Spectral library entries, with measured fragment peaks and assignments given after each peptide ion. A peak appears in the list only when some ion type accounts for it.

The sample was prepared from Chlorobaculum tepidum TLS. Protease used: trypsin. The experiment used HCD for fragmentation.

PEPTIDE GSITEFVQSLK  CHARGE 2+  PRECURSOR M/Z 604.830
240.134=0.16 b3-H2O
347.229=0.37 y3
458.258=0.20 y4-NH3
475.287=0.24 y4
574.356=0.32 y5
721.425=0.70 y6
850.464=0.62 y7
951.513=1.00 y8
Estimated confidence: high

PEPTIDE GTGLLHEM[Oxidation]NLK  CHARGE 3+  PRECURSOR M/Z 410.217
198.087=0.31 b3-H2O
260.197=0.25 y2
311.172=0.16 b4-H2O
345.682=0.08 b7-H2O^2
357.213=0.08 y3-NH3
362.193=0.95 y6-CH4SO^2
373.118=0.13 int. EM[Oxidation]N-H2O
374.240=0.22 y3
380.193=0.15 int. LHE
391.128=0.07 int. EM[Oxidation]N
394.192=1.00 y6^2
418.735=0.37 y7-CH4SO^2
421.256=0.20 int. GLLH
424.257=0.11 b5-H2O
450.734=0.41 y7^2
457.277=0.36 y4-CH4SO
503.788=0.47 y9-CH4SO^2
507.276=0.09 y8^2
521.275=0.25 y4
528.187=0.19 int. HEM[Oxidation]N
535.787=0.39 y9^2
586.319=0.71 y5-CH4SO
632.306=0.12 y5-H2O
650.318=0.63 y5
690.356=0.13 b7-H2O
723.378=0.72 y6-CH4SO
787.376=0.60 y6
836.461=0.26 y7-CH4SO
900.459=0.12 y7
Estimated confidence: high

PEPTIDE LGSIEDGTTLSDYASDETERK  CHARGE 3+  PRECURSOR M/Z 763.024
187.144=0.14 int. TL-CO
201.123=0.15 int. SI
215.139=0.19 int. TL
240.134=0.37 b3-H2O
243.134=0.16 int. IE
245.077=0.08 int. ED
258.145=0.35 b3
303.214=0.13 y2
353.219=0.09 b4-H2O
432.257=0.06 y3
533.305=0.23 y4
644.339=0.07 y5-H2O
650.788=0.07 y11^2
662.347=0.37 y5
707.329=0.07 y12^2
757.852=0.10 y13^2
777.375=0.13 y6
827.879=0.07 y15-H2O^2
836.888=0.25 y15^2
856.404=0.07 b9-H2O
864.405=0.58 y7
894.401=0.23 y16^2
935.442=0.45 y8
949.916=0.14 y17-H2O^2
958.922=0.33 y17^2
1087.490=0.06 y20^2
1098.507=0.55 y9
1213.534=0.41 y10
1282.554=0.12 y11-H2O
1300.565=1.00 y11
1413.648=0.26 y12
1514.696=0.22 y13
Estimated confidence: high